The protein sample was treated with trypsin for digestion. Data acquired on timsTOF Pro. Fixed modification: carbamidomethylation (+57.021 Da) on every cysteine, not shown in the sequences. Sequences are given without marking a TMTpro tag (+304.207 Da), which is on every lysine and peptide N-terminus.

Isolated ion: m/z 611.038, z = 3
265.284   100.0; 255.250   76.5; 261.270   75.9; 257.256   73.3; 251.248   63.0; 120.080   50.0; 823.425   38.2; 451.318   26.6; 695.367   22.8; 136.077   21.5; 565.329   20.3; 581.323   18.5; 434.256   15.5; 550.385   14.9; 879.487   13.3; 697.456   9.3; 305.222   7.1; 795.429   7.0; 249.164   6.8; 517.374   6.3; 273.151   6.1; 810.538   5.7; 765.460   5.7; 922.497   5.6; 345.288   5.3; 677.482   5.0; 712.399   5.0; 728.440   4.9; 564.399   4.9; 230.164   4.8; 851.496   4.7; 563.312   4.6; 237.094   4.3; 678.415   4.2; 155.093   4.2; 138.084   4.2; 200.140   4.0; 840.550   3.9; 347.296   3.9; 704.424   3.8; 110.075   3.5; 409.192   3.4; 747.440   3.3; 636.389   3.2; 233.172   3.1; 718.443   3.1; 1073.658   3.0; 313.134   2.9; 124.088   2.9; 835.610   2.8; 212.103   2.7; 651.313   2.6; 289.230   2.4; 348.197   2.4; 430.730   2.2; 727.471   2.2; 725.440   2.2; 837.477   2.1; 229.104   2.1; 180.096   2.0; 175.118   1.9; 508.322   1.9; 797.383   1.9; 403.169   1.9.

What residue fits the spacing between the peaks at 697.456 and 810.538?
Observed 113.082, residue mass 113.084, matched to leucine or isoleucine (L/I).

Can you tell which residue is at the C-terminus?
The residue is lysine (K).

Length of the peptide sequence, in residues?
10 amino acid residues.

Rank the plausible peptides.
{"EFNQVVIFVK": 0.99}

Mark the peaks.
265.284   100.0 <?>; 255.250   76.5 <?>; 261.270   75.9 <?>; 257.256   73.3 <?>; 251.248   63.0 <?>; 120.080   50.0 <imm(F)>; 823.425   38.2 <b4>; 451.318   26.6 <y1>; 695.367   22.8 <b3>; 136.077   21.5 <?>; 565.329   20.3 <?>; 581.323   18.5 <b2>; 434.256   15.5 <b1>; 550.385   14.9 <y2>; 879.487   13.3 <?>; 697.456   9.3 <y3>; 305.222   7.1 <?>; 795.429   7.0 <a4>; 249.164   6.8 <?>; 517.374   6.3 <?>; 273.151   6.1 <?>; 810.538   5.7 <y4>; 765.460   5.7 <?>; 922.497   5.6 <b5>; 345.288   5.3 <?>; 677.482   5.0 <?>; 712.399   5.0 <?>; 728.440   4.9 <?>; 564.399   4.9 <?>; 230.164   4.8 <?>; 851.496   4.7 <?>; 563.312   4.6 <b2-H2O>; 237.094   4.3 <?>; 678.415   4.2 <?>; 155.093   4.2 <?>; 138.084   4.2 <?>; 200.140   4.0 <?>; 840.550   3.9 <?>; 347.296   3.9 <?>; 704.424   3.8 <?>; 110.075   3.5 <?>; 409.192   3.4 <?>; 747.440   3.3 <?>; 636.389   3.2 <?>; 233.172   3.1 <?>; 718.443   3.1 <?>; 1073.658   3.0 <?>; 313.134   2.9 <?>; 124.088   2.9 <?>; 835.610   2.8 <?>; 212.103   2.7 <?>; 651.313   2.6 <?>; 289.230   2.4 <?>; 348.197   2.4 <?>; 430.730   2.2 <?>; 727.471   2.2 <?>; 725.440   2.2 <?>; 837.477   2.1 <?>; 229.104   2.1 <?>; 180.096   2.0 <?>; 175.118   1.9 <?>; 508.322   1.9 <?>; 797.383   1.9 <?>; 403.169   1.9 <?>.